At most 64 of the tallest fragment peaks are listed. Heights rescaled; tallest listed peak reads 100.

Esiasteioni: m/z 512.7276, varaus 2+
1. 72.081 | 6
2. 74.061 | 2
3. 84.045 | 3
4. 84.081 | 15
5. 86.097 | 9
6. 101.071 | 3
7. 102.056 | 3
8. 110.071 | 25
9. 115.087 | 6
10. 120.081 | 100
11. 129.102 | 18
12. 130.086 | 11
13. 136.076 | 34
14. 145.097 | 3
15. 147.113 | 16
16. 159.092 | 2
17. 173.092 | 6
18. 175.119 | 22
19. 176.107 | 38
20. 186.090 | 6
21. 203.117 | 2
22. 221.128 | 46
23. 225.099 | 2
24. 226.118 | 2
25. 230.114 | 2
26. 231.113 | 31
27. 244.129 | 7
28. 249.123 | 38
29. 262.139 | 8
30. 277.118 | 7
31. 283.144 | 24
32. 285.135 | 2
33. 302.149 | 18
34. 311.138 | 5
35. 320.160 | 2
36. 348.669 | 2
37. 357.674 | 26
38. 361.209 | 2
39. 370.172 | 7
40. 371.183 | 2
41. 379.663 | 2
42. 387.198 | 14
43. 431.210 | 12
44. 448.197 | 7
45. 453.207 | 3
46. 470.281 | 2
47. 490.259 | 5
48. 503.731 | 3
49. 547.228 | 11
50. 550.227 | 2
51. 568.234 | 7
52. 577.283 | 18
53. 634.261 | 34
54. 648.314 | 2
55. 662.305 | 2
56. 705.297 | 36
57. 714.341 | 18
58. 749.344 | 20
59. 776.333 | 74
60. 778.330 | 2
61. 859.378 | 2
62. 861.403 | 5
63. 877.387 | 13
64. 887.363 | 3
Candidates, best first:
1. FTAASC[Carbamidomethyl]PDR (99%)
Modified residues: carbamidomethylation on C6 | Molecular formula: C42H65N13O15S | Calculated monoisotopic mass: 1023.4444 Da | Precursor mass error: -3.6 ppm | Intensity explained: 55% | Bond coverage: 7 of 8 | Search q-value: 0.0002 | Source protein: Probable hydroxyacid-oxoacid transhydrogenase, mitochondrial (NEZAVI_LOCUS14444, A0A9P0HPE2) | Residues: 375-383 | Protein's organism: Nezara viridula | Precursor neutral mass: 1023.441 Da | Order not fixed by the main ion series: P7-D8
What each peak is: y1 = 175.119 | y3 = 387.198 | y4 = 547.228 | y5 = 634.261 | y6 = 705.297 | y7 = 776.333 | y8 = 877.387 | b2 = 249.123 | b3 = 320.160 | y3-NH3 = 370.172 | y7-H2O++ = 379.663 | y8-H2O = 859.378 | b2-H2O = 231.113 | b3-H2O = 302.149 | a2 = 221.128 | int(TA-CO) = 145.097 | int(TA) = 173.092 | int(TAA-H2O) = 226.118 | int(AAS) = 230.114 | int(TAA) = 244.129 | T immonium = 74.061 | F immonium = 120.081
Likely also present: YFHSEVDK (2+), giving y1 = 147.113 | y2 = 262.139 | b2 = 311.138 | y3 = 361.209 | b3 = 448.197 | y5 = 577.283 | y6 = 714.341 | y7 = 861.403

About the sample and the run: Organism of origin: Nezara viridula. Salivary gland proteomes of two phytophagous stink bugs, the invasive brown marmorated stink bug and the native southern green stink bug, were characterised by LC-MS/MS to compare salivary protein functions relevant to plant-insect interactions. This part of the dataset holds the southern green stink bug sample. Sample conditions: material: salivary glands; sex and stage: mature female; extract: soluble protein extract, trypsin digest. enzyme=trypsin. Mass spectrometer used: Q Exactive Plus.